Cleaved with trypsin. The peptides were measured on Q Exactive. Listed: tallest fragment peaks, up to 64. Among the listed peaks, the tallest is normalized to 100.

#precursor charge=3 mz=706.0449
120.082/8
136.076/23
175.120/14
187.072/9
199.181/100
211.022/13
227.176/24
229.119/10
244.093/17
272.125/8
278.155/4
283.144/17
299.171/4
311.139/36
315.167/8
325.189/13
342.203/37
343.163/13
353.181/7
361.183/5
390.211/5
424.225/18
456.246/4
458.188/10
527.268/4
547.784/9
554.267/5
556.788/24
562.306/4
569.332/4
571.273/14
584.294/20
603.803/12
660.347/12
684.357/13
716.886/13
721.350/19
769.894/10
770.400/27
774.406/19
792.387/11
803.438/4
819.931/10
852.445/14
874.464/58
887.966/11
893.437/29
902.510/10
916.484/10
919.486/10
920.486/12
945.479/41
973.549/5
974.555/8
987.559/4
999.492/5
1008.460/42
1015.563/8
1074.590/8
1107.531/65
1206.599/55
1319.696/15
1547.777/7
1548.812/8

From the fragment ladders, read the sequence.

Precursor m/z 706.0449 at 3+ works out to 2115.113 Da neutral mass.

From a start of water plus a proton (19.018), the y ions read from the C-terminal end:
y1 175.120: +156.102 = R
y3 390.211: +215.091 = perhaps N + T, or Q + S (order unknown)
y4 527.268: +137.057 = H
y5 584.294: +57.026 = G
y6 721.350: +137.056 = H
y7 792.387: +71.037 = A
y8 893.437: +101.050 = T
y9 1008.460: +115.023 = D
y10 1107.531: +99.071 = V
y11 1206.599: +99.068 = V
y12 1319.696: +113.097 = L/I
Gap from the last y ion to MH+: 796.42 = an open gap

In the b series, reading runs from the N-terminus and begins at a proton (1.007):
b2 227.176: +226.169 = tentatively L/I + L/I
b3 342.203: +115.027 = D
b? 569.332: +227.129 = perhaps A + R, or L/I + N, or Q + V (order unknown)
b? 684.357: +115.025 = D

Joining the ladders at b 684.357 and y 1319.696: 113.07 = L/I

Result: [226.169]D[227.129]DLLVVDTAHGH[215.091]R, incomplete where a mass is shown. Any L could be I.

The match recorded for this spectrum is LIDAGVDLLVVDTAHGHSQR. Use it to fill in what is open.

226.169 Da is LI, whose residues add up to 226.168.
227.129 Da is AGV, whose residues add up to 227.127.
215.091 Da is SQ, whose residues add up to 215.091.
The peptide's calculated mass is 2115.107 Da.

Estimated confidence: very high, 99%
Annotation:
y1: 175.120
y3: 390.211
y4: 527.268
y5: 584.294
y6: 721.350
y6 2+: 361.183
y7: 792.387
y8: 893.437
y9: 1008.460
y10: 1107.531
y10 2+: 554.267
y11: 1206.599
y11 2+: 603.803
y12: 1319.696
y12 2+: 660.347
y13 2+: 716.886
y14 2+: 774.406
y16 2+: 852.445
y17 2+: 887.966
y18 2+: 945.479
b2: 227.176
b3: 342.203
b6: 569.332
b7: 684.357
a2: 199.181
int(DA): 187.072
int(ID): 229.119
int(DAG): 244.093
int(GVD): 272.125
int(DAGV): 343.163